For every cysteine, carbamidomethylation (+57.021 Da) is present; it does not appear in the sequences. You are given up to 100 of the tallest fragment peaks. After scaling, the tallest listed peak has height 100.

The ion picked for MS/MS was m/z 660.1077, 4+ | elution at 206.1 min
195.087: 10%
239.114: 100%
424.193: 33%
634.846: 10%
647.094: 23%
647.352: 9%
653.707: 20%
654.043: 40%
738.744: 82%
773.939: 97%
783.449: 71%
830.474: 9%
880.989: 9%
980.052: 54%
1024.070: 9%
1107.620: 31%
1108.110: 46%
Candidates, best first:
* THGQPASPTTLGKELANVVYRLER - high
PTMs: none; Calculated mass: 2636.4034 Da; Precursor error: -0.7 ppm; Bond coverage: 7 of 23; Neutral mass: 2636.402 Da; Order not fixed by the main ion series: G3-Q4, P5-S7, P8-T9, G12-R24
Annotated peaks:
239.114 b2
773.939 y13 2+
738.744 y20 3+
980.052 y17 2+
654.043 y17 3+ 13C
424.193 b4
1107.620 y20 2+
653.707 y17 3+
195.087 internal HG
634.846 y23 4+
880.989 y15 2+
830.474 y14 2+

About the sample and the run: The sample comes from Pseudomonas putida KT2440. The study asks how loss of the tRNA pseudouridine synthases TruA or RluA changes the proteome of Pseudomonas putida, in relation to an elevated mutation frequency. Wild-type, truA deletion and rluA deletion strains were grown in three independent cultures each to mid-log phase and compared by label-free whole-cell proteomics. Recorded for this sample: strain: PaW85 (KT2440 isogenic); material: whole cells; genotype: truA deletion; medium: M9 glucose + casamino acids; time: mid-log phase. The digestion used trypsin. The instrument used was LTQ Orbitrap XL.